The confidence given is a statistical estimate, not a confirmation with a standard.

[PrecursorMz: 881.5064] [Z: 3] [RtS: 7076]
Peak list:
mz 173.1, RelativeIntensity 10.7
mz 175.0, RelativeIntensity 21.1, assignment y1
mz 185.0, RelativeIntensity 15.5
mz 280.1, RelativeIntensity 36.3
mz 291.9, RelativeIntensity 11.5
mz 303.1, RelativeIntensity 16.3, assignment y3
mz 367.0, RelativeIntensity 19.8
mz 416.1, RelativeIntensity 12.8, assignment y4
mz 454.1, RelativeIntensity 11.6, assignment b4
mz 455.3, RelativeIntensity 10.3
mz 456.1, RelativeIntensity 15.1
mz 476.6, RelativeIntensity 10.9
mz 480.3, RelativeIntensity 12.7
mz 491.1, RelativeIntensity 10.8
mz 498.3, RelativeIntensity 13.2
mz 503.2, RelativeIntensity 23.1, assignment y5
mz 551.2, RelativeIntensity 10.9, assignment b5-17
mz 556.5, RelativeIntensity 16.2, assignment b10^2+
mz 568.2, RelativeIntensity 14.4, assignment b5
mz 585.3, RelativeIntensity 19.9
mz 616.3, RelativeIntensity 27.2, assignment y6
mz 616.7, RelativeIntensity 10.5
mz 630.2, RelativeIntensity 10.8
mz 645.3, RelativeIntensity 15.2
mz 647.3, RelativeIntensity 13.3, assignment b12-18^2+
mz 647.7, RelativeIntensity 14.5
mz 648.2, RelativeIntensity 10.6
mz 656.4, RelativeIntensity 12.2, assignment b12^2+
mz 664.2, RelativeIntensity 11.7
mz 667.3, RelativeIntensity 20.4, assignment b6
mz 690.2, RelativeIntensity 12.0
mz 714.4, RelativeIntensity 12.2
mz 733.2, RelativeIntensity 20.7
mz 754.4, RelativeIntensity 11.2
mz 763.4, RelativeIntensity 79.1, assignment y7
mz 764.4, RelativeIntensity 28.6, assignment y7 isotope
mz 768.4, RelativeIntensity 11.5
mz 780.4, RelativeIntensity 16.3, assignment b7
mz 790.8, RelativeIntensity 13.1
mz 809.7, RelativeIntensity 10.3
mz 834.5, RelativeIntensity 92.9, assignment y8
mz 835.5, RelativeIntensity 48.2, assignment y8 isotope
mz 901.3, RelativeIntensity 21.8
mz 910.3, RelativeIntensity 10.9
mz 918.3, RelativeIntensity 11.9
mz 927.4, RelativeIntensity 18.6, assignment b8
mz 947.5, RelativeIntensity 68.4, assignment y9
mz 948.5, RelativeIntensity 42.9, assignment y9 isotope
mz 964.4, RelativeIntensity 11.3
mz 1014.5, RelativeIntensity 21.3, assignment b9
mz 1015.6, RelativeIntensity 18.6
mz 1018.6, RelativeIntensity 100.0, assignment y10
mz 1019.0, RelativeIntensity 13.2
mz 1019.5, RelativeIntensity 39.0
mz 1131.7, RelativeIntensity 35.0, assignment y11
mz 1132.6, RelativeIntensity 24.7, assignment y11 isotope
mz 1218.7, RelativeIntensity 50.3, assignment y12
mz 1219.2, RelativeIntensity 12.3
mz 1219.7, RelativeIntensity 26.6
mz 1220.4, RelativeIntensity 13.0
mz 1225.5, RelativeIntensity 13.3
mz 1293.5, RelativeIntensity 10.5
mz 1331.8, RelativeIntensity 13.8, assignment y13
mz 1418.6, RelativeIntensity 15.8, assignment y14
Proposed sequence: NPNKNVIFSPLSISIALAFLSLGAR
Match confidence: high, 99%
Also possible: none in contention
Error: +0.7 ppm; Cleavages seen: 20 of 24; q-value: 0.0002; Order taken from the database: N1-K4, G23-A24

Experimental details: Digestion enzyme: trypsin. Precursor fragmentation: HCD. Fragments were measured at unit resolution, so match them within 0.5 m/z.